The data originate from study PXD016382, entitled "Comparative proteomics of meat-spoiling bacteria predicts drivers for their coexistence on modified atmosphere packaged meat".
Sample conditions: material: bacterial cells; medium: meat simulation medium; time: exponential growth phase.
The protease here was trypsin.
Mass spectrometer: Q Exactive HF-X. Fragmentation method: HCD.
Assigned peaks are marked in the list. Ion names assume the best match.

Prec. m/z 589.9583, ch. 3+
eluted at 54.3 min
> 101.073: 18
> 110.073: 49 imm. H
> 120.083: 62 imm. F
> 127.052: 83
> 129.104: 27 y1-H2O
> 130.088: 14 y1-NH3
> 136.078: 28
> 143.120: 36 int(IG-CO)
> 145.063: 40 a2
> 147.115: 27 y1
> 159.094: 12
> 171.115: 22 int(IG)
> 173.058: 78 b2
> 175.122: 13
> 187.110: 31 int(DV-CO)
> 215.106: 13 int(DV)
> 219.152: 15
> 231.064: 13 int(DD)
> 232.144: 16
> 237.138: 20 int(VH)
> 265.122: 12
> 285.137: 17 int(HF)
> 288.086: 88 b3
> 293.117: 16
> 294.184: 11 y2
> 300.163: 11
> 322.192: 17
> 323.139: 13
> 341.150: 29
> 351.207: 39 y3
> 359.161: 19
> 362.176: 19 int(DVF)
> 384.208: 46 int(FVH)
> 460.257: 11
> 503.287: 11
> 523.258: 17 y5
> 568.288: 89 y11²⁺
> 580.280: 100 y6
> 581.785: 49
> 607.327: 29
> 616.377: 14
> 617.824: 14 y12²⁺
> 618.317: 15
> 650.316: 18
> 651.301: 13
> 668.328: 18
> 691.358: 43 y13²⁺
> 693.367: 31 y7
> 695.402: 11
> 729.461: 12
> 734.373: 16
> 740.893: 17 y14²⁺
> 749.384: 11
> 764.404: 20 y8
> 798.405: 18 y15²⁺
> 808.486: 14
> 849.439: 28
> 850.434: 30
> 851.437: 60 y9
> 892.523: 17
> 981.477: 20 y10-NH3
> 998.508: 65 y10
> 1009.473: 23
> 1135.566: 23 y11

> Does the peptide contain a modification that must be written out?
No, there is none to report.

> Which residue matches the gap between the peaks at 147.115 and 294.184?
The peaks are 147.069 apart, matching phenylalanine (F) with residue mass 147.068.

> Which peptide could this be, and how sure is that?
GDDVFVHFSAIGGDGFK - 99%

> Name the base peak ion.
m/z 580.280 = y6; the last 6 residues (GGDGFK), charge 1+.

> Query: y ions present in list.
y1, y2, y3, y5, y6, y7, y8, y9, y10, y11, y12, y13, y14 and y15.